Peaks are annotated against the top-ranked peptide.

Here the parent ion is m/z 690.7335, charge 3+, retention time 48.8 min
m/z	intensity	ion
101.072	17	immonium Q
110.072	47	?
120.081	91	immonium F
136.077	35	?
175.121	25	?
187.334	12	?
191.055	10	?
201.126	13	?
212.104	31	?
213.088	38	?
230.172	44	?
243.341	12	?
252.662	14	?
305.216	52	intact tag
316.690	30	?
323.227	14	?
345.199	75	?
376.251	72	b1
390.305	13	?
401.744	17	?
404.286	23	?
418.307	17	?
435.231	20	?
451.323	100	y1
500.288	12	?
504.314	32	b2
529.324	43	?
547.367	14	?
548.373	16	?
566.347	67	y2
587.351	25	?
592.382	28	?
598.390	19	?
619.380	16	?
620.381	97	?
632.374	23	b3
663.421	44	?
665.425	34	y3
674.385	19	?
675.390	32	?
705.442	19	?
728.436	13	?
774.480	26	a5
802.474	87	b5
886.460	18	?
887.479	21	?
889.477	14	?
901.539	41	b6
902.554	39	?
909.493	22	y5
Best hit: [+304.2071]-AQQGIVFLDEVDK[+304.2071]
Certainty: almost certain
Mods: a TMTpro tag on the N-terminus and a TMTpro tag on K13; Molecular formula: C81[13C]14H154N18[15N]4O28; Error: +6.4 ppm; Backbone bonds with an ion: 9 of 12; Protein: ATP-dependent clpX-like chaperone, mitochondrial (Clpx, Q9JHS4); Protein positions: 351-363; Order not shown by the fragments: G4-I5, F7-L8, D9-E10

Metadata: Species sampled: Mus musculus. Recorded for this sample: material: medial prefrontal cortex. The protease used was trypsin. MS/MS acquired on Orbitrap Fusion Lumos.